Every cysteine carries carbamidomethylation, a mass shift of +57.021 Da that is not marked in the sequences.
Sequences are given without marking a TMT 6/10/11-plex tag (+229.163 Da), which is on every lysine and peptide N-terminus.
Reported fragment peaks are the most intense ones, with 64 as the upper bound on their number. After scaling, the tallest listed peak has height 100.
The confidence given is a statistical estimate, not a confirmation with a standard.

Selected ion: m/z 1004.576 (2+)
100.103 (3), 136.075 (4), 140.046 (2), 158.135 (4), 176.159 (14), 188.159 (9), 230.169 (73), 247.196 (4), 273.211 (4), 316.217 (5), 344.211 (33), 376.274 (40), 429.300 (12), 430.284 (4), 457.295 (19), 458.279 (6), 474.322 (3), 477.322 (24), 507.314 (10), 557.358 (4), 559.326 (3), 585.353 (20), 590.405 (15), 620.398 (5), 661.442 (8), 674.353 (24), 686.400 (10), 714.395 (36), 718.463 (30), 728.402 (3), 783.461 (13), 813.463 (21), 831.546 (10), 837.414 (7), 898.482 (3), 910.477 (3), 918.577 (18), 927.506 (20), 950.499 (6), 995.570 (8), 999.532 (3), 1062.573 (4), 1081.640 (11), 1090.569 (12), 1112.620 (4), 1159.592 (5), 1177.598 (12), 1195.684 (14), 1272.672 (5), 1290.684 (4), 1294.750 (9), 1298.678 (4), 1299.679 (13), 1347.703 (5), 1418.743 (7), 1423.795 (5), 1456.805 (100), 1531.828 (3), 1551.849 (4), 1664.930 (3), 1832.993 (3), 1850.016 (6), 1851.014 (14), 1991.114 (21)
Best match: NLQQ(deam)VNYSIGALTK (prob. 99%)
PTMs: deamidation on Q4; Formula: C84[13C]8H152N20[15N]2O27; Bond coverage: 13 of 13; Measured neutral mass: 2007.137 Da; Order not shown by the fragments: none
Assigned peaks:
136.075	immonium Y
230.169	tag ion
316.217	a1
344.211	b1
376.274	y1
429.300	a2
457.295	b2
477.322	y2
557.358	a3
585.353	b3
590.405	y3
661.442	y4
686.400	a4
714.395	b4
718.463	y5
813.463	b5
831.546	y6
910.477	b6-NH3
918.577	y7
927.506	b6
995.570	parent-H2O^2+
1062.573	a7
1081.640	y8
1090.569	b7
1159.592	b8-H2O
1177.598	b8
1195.684	y9
1272.672	b9-H2O
1290.684	b9
1294.750	y10
1347.703	b10
1418.743	b11
1423.795	y11
1531.828	b12
1551.849	y12
1664.930	y13

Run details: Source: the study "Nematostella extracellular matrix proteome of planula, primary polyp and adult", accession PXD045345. Organism(s): Nematostella vectensis. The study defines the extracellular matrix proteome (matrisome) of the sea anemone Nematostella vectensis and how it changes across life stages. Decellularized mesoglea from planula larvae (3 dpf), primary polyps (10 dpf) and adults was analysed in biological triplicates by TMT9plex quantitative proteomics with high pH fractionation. Sample details: material: decellularized mesoglea (extracellular matrix). Digestion was done with trypsin. Which instrument? Q Exactive.